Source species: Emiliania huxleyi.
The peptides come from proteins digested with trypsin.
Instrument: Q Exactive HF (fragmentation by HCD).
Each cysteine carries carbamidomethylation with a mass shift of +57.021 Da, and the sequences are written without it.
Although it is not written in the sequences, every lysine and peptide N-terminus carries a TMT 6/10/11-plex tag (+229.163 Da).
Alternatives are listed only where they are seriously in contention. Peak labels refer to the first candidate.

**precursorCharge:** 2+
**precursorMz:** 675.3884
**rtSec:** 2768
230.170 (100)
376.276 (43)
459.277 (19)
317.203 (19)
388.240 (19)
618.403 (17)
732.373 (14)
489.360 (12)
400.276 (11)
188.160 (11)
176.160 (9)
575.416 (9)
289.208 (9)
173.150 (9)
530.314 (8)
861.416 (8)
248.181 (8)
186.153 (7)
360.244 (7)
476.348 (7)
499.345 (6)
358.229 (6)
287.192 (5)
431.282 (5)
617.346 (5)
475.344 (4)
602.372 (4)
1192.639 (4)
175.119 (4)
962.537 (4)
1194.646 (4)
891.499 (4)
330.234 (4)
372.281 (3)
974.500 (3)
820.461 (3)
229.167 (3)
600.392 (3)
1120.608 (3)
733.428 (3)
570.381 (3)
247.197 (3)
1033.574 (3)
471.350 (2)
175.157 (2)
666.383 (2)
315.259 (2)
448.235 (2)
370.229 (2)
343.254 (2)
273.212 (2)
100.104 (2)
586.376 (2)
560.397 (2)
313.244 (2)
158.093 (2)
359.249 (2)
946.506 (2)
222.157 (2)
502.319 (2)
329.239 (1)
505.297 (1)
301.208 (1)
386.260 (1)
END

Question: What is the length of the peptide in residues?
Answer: Its length is 9 residues.

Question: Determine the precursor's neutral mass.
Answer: The neutral mass is 1348.762 Da, from (m/z − 1.00728) × 2.

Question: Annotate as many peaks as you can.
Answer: y1 376.276 | y2 489.360 | y3 618.403 | y4 733.428 | y5 820.461 | y6 891.499 | y7 962.537 | y8 1033.574 | b1 317.203 | b2 388.240 | b3 459.277 | b4 530.314 | b5 617.346 | b6 732.373 | b7 861.416 | b8 974.500 | y1-NH3 359.249 | y2-H2O 471.350 | y3-H2O 600.392 | b2-H2O 370.229 | a1 289.208 | a2 360.244 | a3 431.282 | a4 502.319 | a8 946.506 | precursor-H2O(2+) 666.383 | intact tag 230.170

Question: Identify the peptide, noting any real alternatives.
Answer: SAAASDELK
ID confidence: 0.99

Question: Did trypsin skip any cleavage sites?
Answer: The peptide contains none.

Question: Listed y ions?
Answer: y1, y2, y3, y4, y5, y6, y7 and y8.

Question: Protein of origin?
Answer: HMG box domain-containing protein (EHUX00137_LOCUS27132, A0A7S3WLN6), residues 62 to 70.